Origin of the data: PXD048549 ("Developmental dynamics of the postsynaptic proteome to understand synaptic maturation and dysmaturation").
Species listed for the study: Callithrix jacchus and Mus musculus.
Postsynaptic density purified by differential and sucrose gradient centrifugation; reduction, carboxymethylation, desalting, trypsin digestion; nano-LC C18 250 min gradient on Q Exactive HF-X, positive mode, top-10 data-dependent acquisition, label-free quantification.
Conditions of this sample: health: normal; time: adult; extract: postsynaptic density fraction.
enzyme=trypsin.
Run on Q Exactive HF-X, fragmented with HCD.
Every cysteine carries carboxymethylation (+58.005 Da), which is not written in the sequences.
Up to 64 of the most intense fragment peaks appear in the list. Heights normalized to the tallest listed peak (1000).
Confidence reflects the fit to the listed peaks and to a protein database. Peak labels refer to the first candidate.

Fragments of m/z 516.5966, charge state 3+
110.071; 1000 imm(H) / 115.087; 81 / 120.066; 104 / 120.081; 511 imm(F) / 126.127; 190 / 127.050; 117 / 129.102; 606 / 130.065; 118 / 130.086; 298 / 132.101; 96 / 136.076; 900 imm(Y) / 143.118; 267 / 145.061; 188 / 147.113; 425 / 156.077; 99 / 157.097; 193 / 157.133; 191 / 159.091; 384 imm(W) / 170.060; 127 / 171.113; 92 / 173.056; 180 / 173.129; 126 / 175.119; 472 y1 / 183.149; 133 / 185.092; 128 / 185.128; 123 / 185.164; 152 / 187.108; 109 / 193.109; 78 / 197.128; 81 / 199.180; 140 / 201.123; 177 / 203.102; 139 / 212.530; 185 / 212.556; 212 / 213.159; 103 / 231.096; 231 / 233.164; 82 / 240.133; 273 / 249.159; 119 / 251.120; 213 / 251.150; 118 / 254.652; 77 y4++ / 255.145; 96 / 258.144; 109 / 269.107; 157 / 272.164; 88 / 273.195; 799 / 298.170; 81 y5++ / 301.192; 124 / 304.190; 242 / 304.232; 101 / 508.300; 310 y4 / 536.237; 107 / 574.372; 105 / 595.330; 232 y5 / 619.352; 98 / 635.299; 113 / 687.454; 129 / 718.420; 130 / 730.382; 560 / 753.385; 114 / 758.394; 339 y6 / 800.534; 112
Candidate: WNQTFIYSPVHR (prob. 0.90)
PTMs: none | Chemical formula: C73H102N20O18 | Explained intensity: 31% | Bonds covered: 4 of 11 | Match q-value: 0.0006 | Measured neutral mass: 1546.768 Da